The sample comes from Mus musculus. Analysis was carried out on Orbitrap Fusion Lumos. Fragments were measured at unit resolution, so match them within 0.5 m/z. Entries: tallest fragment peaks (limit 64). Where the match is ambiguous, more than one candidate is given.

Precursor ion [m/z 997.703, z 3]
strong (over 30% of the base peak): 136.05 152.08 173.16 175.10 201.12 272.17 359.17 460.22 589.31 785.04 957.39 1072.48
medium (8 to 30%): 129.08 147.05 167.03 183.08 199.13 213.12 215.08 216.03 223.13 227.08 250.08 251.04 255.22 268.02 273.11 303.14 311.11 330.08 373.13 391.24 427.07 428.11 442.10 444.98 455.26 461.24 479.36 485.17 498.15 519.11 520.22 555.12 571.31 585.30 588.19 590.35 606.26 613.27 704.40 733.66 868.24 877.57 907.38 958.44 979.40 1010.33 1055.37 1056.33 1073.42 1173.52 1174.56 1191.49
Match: not identified
Observed mass: 2990.087 Da